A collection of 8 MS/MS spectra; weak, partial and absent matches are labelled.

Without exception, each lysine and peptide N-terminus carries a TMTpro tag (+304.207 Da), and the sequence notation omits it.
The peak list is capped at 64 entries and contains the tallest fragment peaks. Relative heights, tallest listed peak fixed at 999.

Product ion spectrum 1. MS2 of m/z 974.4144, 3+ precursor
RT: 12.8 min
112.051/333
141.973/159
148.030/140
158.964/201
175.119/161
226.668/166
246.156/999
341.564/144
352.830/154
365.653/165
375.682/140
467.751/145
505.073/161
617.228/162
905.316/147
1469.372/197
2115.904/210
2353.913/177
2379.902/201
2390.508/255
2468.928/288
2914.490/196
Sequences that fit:
#1 ESRQEEM[Oxidation]NSQQEEEEM[Oxidation]ETDAR	0.60
#2 another sequence or form	0.40
Assignments:
112.051/333 <unknown>
141.973/159 <unknown>
148.030/140 <unknown>
158.964/201 <unknown>
175.119/161 <y1>
226.668/166 <unknown>
246.156/999 <y2>
341.564/144 <unknown>
352.830/154 <unknown>
365.653/165 <unknown>
375.682/140 <unknown>
467.751/145 <b5^2+>
505.073/161 <unknown>
617.228/162 <unknown>
905.316/147 <unknown>
1469.372/197 <unknown>
2115.904/210 <unknown>
2353.913/177 <unknown>
2379.902/201 <unknown>
2390.508/255 <unknown>
2468.928/288 <unknown>
2914.490/196 <unknown>

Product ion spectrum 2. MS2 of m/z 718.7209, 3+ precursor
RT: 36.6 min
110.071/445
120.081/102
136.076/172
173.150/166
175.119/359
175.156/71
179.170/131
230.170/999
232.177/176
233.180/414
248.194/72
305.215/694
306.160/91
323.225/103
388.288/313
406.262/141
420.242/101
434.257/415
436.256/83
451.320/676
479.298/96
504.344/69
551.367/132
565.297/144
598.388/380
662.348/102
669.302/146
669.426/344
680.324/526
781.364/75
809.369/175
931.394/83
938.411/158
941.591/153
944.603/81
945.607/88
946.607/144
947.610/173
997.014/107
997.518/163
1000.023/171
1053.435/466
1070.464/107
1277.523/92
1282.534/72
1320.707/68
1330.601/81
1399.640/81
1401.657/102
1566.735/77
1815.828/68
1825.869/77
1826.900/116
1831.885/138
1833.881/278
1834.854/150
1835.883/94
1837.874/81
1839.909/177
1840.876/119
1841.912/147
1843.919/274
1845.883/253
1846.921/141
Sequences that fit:
#1 EMDEEDKAFK	0.99
PTMs: only the fixed ones; Elemental formula: C76[13C]21H155N15[15N]6O30S; Cleavages seen: 9 of 9; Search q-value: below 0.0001; Protein match: Translation machinery-associated protein 7 (TMA7, Q9Y2S6)
Assignments:
110.071/445 <unknown>
120.081/102 <imm. F>
136.076/172 <unknown>
173.150/166 <unknown>
175.119/359 <unknown>
175.156/71 <unknown>
179.170/131 <unknown>
230.170/999 <unknown>
232.177/176 <unknown>
233.180/414 <unknown>
248.194/72 <unknown>
305.215/694 <intact tag>
306.160/91 <unknown>
323.225/103 <unknown>
388.288/313 <unknown>
406.262/141 <a1>
420.242/101 <unknown>
434.257/415 <b1>
436.256/83 <unknown>
451.320/676 <y1>
479.298/96 <unknown>
504.344/69 <unknown>
551.367/132 <y4^2+>
565.297/144 <b2>
598.388/380 <y2>
662.348/102 <unknown>
669.302/146 <unknown>
669.426/344 <y3>
680.324/526 <b3>
781.364/75 <unknown>
809.369/175 <b4>
931.394/83 <unknown>
938.411/158 <b5>
941.591/153 <unknown>
944.603/81 <unknown>
945.607/88 <unknown>
946.607/144 <unknown>
947.610/173 <unknown>
997.014/107 <unknown>
997.518/163 <unknown>
1000.023/171 <unknown>
1053.435/466 <b6>
1070.464/107 <unknown>
1277.523/92 <unknown>
1282.534/72 <unknown>
1320.707/68 <unknown>
1330.601/81 <unknown>
1399.640/81 <unknown>
1401.657/102 <unknown>
1566.735/77 <unknown>
1815.828/68 <unknown>
1825.869/77 <unknown>
1826.900/116 <unknown>
1831.885/138 <unknown>
1833.881/278 <unknown>
1834.854/150 <unknown>
1835.883/94 <unknown>
1837.874/81 <unknown>
1839.909/177 <unknown>
1840.876/119 <unknown>
1841.912/147 <unknown>
1843.919/274 <unknown>
1845.883/253 <unknown>
1846.921/141 <unknown>

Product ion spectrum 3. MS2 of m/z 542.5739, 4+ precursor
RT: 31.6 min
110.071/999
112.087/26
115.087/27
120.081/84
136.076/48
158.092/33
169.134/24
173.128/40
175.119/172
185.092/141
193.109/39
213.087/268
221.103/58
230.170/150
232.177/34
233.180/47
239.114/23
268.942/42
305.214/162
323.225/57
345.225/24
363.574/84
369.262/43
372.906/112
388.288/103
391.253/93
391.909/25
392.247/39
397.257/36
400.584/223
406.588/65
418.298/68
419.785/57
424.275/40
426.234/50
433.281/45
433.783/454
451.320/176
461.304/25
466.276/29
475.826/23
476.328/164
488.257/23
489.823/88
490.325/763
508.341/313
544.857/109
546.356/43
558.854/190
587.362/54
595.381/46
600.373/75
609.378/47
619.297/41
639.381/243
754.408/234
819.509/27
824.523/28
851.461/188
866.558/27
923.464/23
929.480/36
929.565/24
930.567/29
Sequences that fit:
#1 KEIHTVPDMGK	0.99
PTMs: only the fixed ones; Elemental formula: C78[13C]21H166N18[15N]6O26S; Cleavages seen: 10 of 10; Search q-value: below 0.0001; Protein match: Serine/threonine-protein phosphatase 2A activator (PTPA, Q15257)
Assignments:
110.071/999 <imm. H>
112.087/26 <unknown>
115.087/27 <unknown>
120.081/84 <unknown>
136.076/48 <unknown>
158.092/33 <unknown>
169.134/24 <unknown>
173.128/40 <unknown>
175.119/172 <unknown>
185.092/141 <int PD-CO>
193.109/39 <unknown>
213.087/268 <int PD>
221.103/58 <int HT-H2O>
230.170/150 <unknown>
232.177/34 <unknown>
233.180/47 <unknown>
239.114/23 <int HT>
268.942/42 <unknown>
305.214/162 <intact tag>
323.225/57 <unknown>
345.225/24 <unknown>
363.574/84 <unknown>
369.262/43 <b1^2+>
372.906/112 <b4^3+>
388.288/103 <unknown>
391.253/93 <unknown>
391.909/25 <unknown>
392.247/39 <unknown>
397.257/36 <unknown>
400.584/223 <unknown>
406.588/65 <b5^3+>
418.298/68 <unknown>
419.785/57 <unknown>
424.275/40 <unknown>
426.234/50 <y5^2+>
433.281/45 <unknown>
433.783/454 <b2^2+>
451.320/176 <y1>
461.304/25 <unknown>
466.276/29 <unknown>
475.826/23 <unknown>
476.328/164 <unknown>
488.257/23 <unknown>
489.823/88 <unknown>
490.325/763 <b3^2+>
508.341/313 <y2>
544.857/109 <unknown>
546.356/43 <unknown>
558.854/190 <b4^2+>
587.362/54 <unknown>
595.381/46 <unknown>
600.373/75 <b5-H2O^2+>
609.378/47 <b5^2+>
619.297/41 <unknown>
639.381/243 <y3>
754.408/234 <y4>
819.509/27 <unknown>
824.523/28 <unknown>
851.461/188 <y5>
866.558/27 <b2>
923.464/23 <unknown>
929.480/36 <unknown>
929.565/24 <unknown>
930.567/29 <unknown>

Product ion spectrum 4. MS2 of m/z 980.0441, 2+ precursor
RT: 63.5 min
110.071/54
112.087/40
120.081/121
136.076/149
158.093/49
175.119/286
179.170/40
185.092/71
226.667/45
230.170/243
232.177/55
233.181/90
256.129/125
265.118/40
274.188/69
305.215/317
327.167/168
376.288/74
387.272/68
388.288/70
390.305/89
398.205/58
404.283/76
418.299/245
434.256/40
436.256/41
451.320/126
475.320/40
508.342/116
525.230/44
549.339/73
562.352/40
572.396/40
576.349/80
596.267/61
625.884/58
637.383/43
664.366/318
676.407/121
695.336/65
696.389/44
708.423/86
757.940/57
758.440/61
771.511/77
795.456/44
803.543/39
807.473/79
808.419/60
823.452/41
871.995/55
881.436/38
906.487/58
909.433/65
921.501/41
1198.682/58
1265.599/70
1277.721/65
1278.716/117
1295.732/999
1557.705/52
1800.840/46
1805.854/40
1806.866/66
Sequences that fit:
#1 LMDPPSNEAVLLSIR	0.90
PTMs: only the fixed ones; Elemental formula: C80[13C]7H148N20[15N]2O26S; Cleavages seen: 6 of 14; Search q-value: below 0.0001; Protein match: ATP-dependent DNA/RNA helicase DHX36 (DHX36, Q9H2U1)
Assignments:
110.071/54 <unknown>
112.087/40 <imm. R-NH3>
120.081/121 <unknown>
136.076/149 <unknown>
158.093/49 <y1-NH3>
175.119/286 <y1>
179.170/40 <unknown>
185.092/71 <unknown>
226.667/45 <unknown>
230.170/243 <unknown>
232.177/55 <unknown>
233.181/90 <unknown>
256.129/125 <unknown>
265.118/40 <unknown>
274.188/69 <unknown>
305.215/317 <intact tag>
327.167/168 <unknown>
376.288/74 <unknown>
387.272/68 <unknown>
388.288/70 <unknown>
390.305/89 <a1>
398.205/58 <unknown>
404.283/76 <unknown>
418.299/245 <b1>
434.256/40 <unknown>
436.256/41 <unknown>
451.320/126 <unknown>
475.320/40 <unknown>
508.342/116 <unknown>
525.230/44 <int PPSNE>
549.339/73 <b2>
562.352/40 <unknown>
572.396/40 <unknown>
576.349/80 <unknown>
596.267/61 <int PPSNEA>
625.884/58 <unknown>
637.383/43 <unknown>
664.366/318 <b3>
676.407/121 <unknown>
695.336/65 <unknown>
696.389/44 <unknown>
708.423/86 <unknown>
757.940/57 <unknown>
758.440/61 <unknown>
771.511/77 <y7>
795.456/44 <unknown>
803.543/39 <unknown>
807.473/79 <unknown>
808.419/60 <unknown>
823.452/41 <unknown>
871.995/55 <unknown>
881.436/38 <unknown>
906.487/58 <unknown>
909.433/65 <unknown>
921.501/41 <unknown>
1198.682/58 <y11>
1265.599/70 <unknown>
1277.721/65 <y12-H2O>
1278.716/117 <y12-NH3>
1295.732/999 <y12>
1557.705/52 <unknown>
1800.840/46 <unknown>
1805.854/40 <unknown>
1806.866/66 <unknown>

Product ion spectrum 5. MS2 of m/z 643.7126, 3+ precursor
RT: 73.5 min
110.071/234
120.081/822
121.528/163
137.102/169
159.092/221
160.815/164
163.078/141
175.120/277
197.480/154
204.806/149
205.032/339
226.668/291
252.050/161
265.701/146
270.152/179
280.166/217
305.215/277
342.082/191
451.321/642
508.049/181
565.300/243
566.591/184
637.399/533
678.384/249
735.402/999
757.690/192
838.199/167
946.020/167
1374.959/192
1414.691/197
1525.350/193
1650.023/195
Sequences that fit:
#1 EMLGPVTFIWK	0.98
PTMs: only the fixed ones; Elemental formula: C80[13C]14H147N15[15N]4O21S; Cleavages seen: 5 of 10; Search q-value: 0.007; Protein match: Ribonucleases P/MRP protein subunit POP1 (POP1, Q99575)
Assignments:
110.071/234 <unknown>
120.081/822 <imm. F>
121.528/163 <unknown>
137.102/169 <unknown>
159.092/221 <imm. W>
160.815/164 <unknown>
163.078/141 <unknown>
175.120/277 <unknown>
197.480/154 <unknown>
204.806/149 <unknown>
205.032/339 <unknown>
226.668/291 <unknown>
252.050/161 <unknown>
265.701/146 <unknown>
270.152/179 <unknown>
280.166/217 <unknown>
305.215/277 <intact tag>
342.082/191 <unknown>
451.321/642 <y1>
508.049/181 <unknown>
565.300/243 <b2>
566.591/184 <unknown>
637.399/533 <y2>
678.384/249 <b3>
735.402/999 <b4>
757.690/192 <unknown>
838.199/167 <unknown>
946.020/167 <unknown>
1374.959/192 <unknown>
1414.691/197 <unknown>
1525.350/193 <unknown>
1650.023/195 <unknown>

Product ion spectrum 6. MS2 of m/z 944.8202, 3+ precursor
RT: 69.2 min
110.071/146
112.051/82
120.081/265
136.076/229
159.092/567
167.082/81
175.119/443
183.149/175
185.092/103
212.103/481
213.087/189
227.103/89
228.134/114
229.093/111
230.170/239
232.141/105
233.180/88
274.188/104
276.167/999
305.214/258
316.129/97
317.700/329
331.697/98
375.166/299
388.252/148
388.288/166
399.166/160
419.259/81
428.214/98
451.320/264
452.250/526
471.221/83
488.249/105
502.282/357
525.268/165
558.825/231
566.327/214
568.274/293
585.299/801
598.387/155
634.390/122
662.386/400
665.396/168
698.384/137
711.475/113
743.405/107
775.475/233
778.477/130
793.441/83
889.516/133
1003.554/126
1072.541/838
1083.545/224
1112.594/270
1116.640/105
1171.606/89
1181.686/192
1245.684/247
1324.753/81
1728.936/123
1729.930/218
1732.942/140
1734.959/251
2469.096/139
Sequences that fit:
#1 M[Oxidation]PIINNLEWETVPNYLPPDTR	0.99
PTMs: oxidation on M1; Elemental formula: C122[13C]7H199N29[15N]2O38S; Cleavages seen: 14 of 20; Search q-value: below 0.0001; Protein match: rRNA methyltransferase 3, mitochondrial (MRM3, Q9HC36)
Assignments:
110.071/146 <unknown>
112.051/82 <unknown>
120.081/265 <unknown>
136.076/229 <imm. Y>
159.092/567 <imm. W>
167.082/81 <unknown>
175.119/443 <y1>
183.149/175 <unknown>
185.092/103 <int PD-CO>
212.103/481 <int PN>
213.087/189 <int PD>
227.103/89 <unknown>
228.134/114 <int IN>
229.093/111 <int NN>
230.170/239 <unknown>
232.141/105 <unknown>
233.180/88 <unknown>
274.188/104 <unknown>
276.167/999 <y2>
305.214/258 <intact tag>
316.129/97 <int EW>
317.700/329 <unknown>
331.697/98 <unknown>
375.166/299 <int PNY>
388.252/148 <unknown>
388.288/166 <unknown>
399.166/160 <unknown>
419.259/81 <unknown>
428.214/98 <unknown>
451.320/264 <unknown>
452.250/526 <b1>
471.221/83 <y4-NH3>
488.249/105 <y4>
502.282/357 <unknown>
525.268/165 <unknown>
558.825/231 <unknown>
566.327/214 <unknown>
568.274/293 <y5-NH3>
585.299/801 <y5>
598.387/155 <b3-CH4SO>
634.390/122 <a3>
662.386/400 <b3>
665.396/168 <int PIINNL>
698.384/137 <y6>
711.475/113 <b4-CH4SO>
743.405/107 <unknown>
775.475/233 <b4>
778.477/130 <unknown>
793.441/83 <unknown>
889.516/133 <b5>
1003.554/126 <b6>
1072.541/838 <y9>
1083.545/224 <unknown>
1112.594/270 <unknown>
1116.640/105 <b7>
1171.606/89 <y10>
1181.686/192 <b8-CH4SO>
1245.684/247 <b8>
1324.753/81 <unknown>
1728.936/123 <unknown>
1729.930/218 <unknown>
1732.942/140 <unknown>
1734.959/251 <unknown>
2469.096/139 <unknown>

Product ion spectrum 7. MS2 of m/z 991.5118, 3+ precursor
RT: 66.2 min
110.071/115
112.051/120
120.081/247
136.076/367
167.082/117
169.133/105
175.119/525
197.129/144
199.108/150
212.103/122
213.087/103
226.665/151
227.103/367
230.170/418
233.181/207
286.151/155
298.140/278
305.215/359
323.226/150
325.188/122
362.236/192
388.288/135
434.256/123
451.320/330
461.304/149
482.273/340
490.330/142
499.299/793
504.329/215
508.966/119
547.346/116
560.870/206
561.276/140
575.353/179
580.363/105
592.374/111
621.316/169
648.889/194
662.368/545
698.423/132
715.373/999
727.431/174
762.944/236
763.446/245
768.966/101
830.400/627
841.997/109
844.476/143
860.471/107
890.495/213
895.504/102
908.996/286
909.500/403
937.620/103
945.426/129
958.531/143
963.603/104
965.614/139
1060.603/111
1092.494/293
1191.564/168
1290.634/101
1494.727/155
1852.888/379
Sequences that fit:
#1 ELDPTNM[Oxidation]TYITNQAAVYFEK	0.90
PTMs: oxidation on M7; Elemental formula: C121[13C]14H208N26[15N]4O42S; Cleavages seen: 9 of 19; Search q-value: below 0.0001; Protein match: Stress-induced-phosphoprotein 1 (STIP1, P31948)
Assignments:
110.071/115 <unknown>
112.051/120 <unknown>
120.081/247 <imm. F>
136.076/367 <imm. Y>
167.082/117 <unknown>
169.133/105 <unknown>
175.119/525 <unknown>
197.129/144 <unknown>
199.108/150 <unknown>
212.103/122 <unknown>
213.087/103 <unknown>
226.665/151 <unknown>
227.103/367 <unknown>
230.170/418 <unknown>
233.181/207 <unknown>
286.151/155 <unknown>
298.140/278 <unknown>
305.215/359 <intact tag>
323.226/150 <unknown>
325.188/122 <unknown>
362.236/192 <unknown>
388.288/135 <unknown>
434.256/123 <b1>
451.320/330 <y1>
461.304/149 <unknown>
482.273/340 <unknown>
490.330/142 <unknown>
499.299/793 <unknown>
504.329/215 <unknown>
508.966/119 <unknown>
547.346/116 <b2>
560.870/206 <unknown>
561.276/140 <unknown>
575.353/179 <unknown>
580.363/105 <y2>
592.374/111 <unknown>
621.316/169 <unknown>
648.889/194 <unknown>
662.368/545 <b3>
698.423/132 <unknown>
715.373/999 <unknown>
727.431/174 <y3>
762.944/236 <unknown>
763.446/245 <unknown>
768.966/101 <unknown>
830.400/627 <unknown>
841.997/109 <unknown>
844.476/143 <unknown>
860.471/107 <b5>
890.495/213 <y4>
895.504/102 <unknown>
908.996/286 <unknown>
909.500/403 <unknown>
937.620/103 <unknown>
945.426/129 <unknown>
958.531/143 <unknown>
963.603/104 <unknown>
965.614/139 <unknown>
1060.603/111 <y6>
1092.494/293 <unknown>
1191.564/168 <unknown>
1290.634/101 <unknown>
1494.727/155 <unknown>
1852.888/379 <unknown>

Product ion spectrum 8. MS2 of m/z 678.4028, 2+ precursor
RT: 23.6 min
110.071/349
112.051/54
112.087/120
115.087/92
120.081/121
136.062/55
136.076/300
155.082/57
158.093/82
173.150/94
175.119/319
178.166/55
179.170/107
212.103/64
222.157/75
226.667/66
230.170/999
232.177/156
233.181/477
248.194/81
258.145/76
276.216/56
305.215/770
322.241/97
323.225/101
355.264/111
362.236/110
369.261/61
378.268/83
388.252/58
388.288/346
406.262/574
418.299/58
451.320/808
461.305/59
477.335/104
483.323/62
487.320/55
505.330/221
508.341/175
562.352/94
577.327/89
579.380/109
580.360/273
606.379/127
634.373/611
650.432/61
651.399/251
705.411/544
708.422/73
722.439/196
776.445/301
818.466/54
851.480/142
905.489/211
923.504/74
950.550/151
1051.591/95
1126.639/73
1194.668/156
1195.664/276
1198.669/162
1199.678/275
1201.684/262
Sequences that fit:
#1 TVEAAEK	0.99
PTMs: only the fixed ones; Elemental formula: C47[13C]14H104N10[15N]4O19; Cleavages seen: 6 of 6; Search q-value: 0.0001; Protein match: Ribosome quality control complex subunit NEMF (NEMF, O60524)
Assignments:
110.071/349 <unknown>
112.051/54 <unknown>
112.087/120 <unknown>
115.087/92 <unknown>
120.081/121 <unknown>
136.062/55 <unknown>
136.076/300 <unknown>
155.082/57 <unknown>
158.093/82 <unknown>
173.150/94 <unknown>
175.119/319 <unknown>
178.166/55 <unknown>
179.170/107 <unknown>
212.103/64 <unknown>
222.157/75 <unknown>
226.667/66 <unknown>
230.170/999 <unknown>
232.177/156 <unknown>
233.181/477 <unknown>
248.194/81 <unknown>
258.145/76 <unknown>
276.216/56 <unknown>
305.215/770 <intact tag>
322.241/97 <unknown>
323.225/101 <unknown>
355.264/111 <unknown>
362.236/110 <unknown>
369.261/61 <unknown>
378.268/83 <a1>
388.252/58 <unknown>
388.288/346 <unknown>
406.262/574 <b1>
418.299/58 <unknown>
451.320/808 <y1>
461.305/59 <unknown>
477.335/104 <a2>
483.323/62 <unknown>
487.320/55 <b2-H2O>
505.330/221 <b2>
508.341/175 <unknown>
562.352/94 <y2-H2O>
577.327/89 <unknown>
579.380/109 <unknown>
580.360/273 <y2>
606.379/127 <a3>
634.373/611 <b3>
650.432/61 <unknown>
651.399/251 <y3>
705.411/544 <b4>
708.422/73 <unknown>
722.439/196 <y4>
776.445/301 <b5>
818.466/54 <unknown>
851.480/142 <y5>
905.489/211 <b6>
923.504/74 <unknown>
950.550/151 <y6>
1051.591/95 <unknown>
1126.639/73 <unknown>
1194.668/156 <unknown>
1195.664/276 <unknown>
1198.669/162 <unknown>
1199.678/275 <unknown>
1201.684/262 <unknown>

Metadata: Sample: Homo sapiens. Sample conditions: strain: LNCaP; material: nuclear lysate. The protein sample was treated with trypsin for digestion. Data were collected with HCD fragmentation on Orbitrap Exploris 480.